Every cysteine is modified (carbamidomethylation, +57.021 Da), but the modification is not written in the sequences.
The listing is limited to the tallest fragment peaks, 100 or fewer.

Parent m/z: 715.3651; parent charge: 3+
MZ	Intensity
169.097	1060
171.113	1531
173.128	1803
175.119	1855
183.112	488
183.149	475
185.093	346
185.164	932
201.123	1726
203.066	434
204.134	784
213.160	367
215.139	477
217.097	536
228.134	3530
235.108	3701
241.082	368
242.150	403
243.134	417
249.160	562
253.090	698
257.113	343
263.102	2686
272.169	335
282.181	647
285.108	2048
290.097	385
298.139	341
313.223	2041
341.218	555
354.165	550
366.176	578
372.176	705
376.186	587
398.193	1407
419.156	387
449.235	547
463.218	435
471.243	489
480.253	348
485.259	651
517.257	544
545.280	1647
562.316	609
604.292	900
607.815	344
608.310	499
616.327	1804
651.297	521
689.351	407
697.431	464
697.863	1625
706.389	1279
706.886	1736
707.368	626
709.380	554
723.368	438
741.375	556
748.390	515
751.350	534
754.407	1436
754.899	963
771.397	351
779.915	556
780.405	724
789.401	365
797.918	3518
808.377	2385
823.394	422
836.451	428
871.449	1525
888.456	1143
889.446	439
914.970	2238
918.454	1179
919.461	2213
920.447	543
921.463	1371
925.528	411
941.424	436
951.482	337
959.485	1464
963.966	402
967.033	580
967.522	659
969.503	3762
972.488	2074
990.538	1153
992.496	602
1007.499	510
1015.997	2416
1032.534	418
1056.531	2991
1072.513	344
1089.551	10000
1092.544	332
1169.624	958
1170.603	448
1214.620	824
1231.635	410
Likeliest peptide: LSDSFSLYPQFMFHLRR
Assignment confidence: firm, 99%
Molecular formula: C100H146N26O25S
Calculated monoisotopic mass: 2143.0673 Da
Precursor error: +2.9 ppm
Explained intensity: 25%
Taxon: Mus musculus
Fragment assignments: 173.13 (a2) | 175.12 (y1) | 183.11 (b2-H2O) | 201.12 (b2) | 290.10 (SDS internal) | 298.14 (b3-H2O) | 607.82 (y9-NH3++) | 616.33 (y9++) | 651.30 (PQFMF internal) | 689.35 (y10-NH3++) | 697.86 (y10++) | 754.41 (y11++) | 789.40 (y12-NH3++) | 797.92 (y12++) | 871.45 (y13++) | 914.97 (y14++) | 963.97 (y15-NH3++) | 972.49 (y15++) | 1007.50 (y16-NH3++) | 1016.00 (y16++) | 1214.62 (y9-NH3) | 1231.64 (y9)

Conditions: Sample from Mus musculus. Sample details: strain: C57BL/6; material: jejunum enterocytes. The protease used was trypsin. Ions fragmented via HCD.